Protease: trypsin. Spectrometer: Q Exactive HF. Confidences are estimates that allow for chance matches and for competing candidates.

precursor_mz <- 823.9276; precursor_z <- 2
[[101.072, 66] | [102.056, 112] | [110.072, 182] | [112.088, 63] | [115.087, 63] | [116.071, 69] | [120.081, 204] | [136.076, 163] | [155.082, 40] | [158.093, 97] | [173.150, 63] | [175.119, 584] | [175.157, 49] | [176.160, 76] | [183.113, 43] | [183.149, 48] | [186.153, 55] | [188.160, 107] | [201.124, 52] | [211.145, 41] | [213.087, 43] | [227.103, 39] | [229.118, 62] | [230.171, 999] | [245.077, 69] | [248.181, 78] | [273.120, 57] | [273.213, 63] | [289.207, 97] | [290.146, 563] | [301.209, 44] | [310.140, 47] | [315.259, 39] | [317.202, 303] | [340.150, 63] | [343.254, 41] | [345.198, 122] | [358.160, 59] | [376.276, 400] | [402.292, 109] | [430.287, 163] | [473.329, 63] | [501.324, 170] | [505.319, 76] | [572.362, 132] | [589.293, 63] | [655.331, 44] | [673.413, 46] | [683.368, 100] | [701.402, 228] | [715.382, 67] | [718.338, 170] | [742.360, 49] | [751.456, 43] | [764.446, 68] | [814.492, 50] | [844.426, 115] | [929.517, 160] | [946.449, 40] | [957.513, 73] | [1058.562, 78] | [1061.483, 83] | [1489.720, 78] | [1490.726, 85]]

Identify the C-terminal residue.
R, arginine.

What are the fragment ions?
102.06 = imm(E); 112.09 = imm(R-NH3); 158.09 = y1-NH3; 175.12 = y1; 201.12 = int. LD-CO; 229.12 = int. LD; 230.17 = cleaved tag; 245.08 = int. DE; 273.12 = y2-NH3; 289.21 = a1; 290.15 = y2; 317.20 = b1; 340.15 = int. ELD-H2O; 358.16 = int. ELD; 402.29 = a2; 430.29 = b2; 473.33 = a3; 501.32 = b3; 572.36 = b4; 589.29 = y5; 673.41 = a5; 701.40 = b5; 718.34 = y6; 814.49 = b6; 929.52 = b7; 946.45 = y8; 1058.56 = b8

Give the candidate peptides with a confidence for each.
(tmt)-SIAAELDELADDR
Conf.: 99%

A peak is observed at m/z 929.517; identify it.
m/z 929.517 corresponds to b7, i.e. the first 7 residues (SIAAELD), charge 1+.

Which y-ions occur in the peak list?
y1, y2, y5, y6 and y8.

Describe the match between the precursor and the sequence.
Calc. m/z 823.9254, error +2.7 ppm.

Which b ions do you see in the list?
b1, b2, b3, b4, b5, b6, b7 and b8.